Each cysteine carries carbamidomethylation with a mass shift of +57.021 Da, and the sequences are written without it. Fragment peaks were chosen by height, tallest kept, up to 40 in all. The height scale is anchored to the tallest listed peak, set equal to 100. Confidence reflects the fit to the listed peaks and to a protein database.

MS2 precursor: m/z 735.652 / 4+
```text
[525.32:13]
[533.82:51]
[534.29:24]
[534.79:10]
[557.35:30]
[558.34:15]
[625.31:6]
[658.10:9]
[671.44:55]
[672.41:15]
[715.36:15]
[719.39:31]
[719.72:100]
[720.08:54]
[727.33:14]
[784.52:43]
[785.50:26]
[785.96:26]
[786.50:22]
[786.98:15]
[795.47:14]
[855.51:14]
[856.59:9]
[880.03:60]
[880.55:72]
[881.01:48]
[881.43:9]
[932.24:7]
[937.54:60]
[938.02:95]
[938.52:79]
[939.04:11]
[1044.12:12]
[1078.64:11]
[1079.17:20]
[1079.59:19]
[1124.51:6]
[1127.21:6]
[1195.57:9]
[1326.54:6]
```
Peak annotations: 557.35 y(5), 671.44 y(6) +N, 784.52 y(7) +L, 855.51 y(8) +A, 533.82 y(10)(2+) +PN, 938.52 b(8), 785.96 b(14)(2+), 880.03 b(16)(2+) +GM, 937.54 b(17)(2+) +D, 658.10 b(18)(3+) +P, 1078.64 b(20)(2+) +NA, 719.72 b(20)(3+), 932.24 b(26)(3+), 795.47 a(7) or b(22)(3+), 672.41 y(6)+i, 785.50 y(7)+i, 856.59 y(8)+i
Match: RPIVIPM[Oxidation]DIVVHAIGMDPNALNPEIAK (85%)
Chemical formula: C131H219N35O37S2 | Share of listed intensity explained: 53% | Backbone bonds with an ion: 10 of 26 | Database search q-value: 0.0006 | Neutral mass: 2938.579 Da | Residues the ladder does not order: R1-D8, I9-I14, G15-M16, P23-A26

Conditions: Source species: Acidithiobacillus caldus. Enzymatic digestion was performed using trypsin. Data were collected on LTQ Orbitrap Elite. Expect fragment mass errors of up to 0.5 m/z.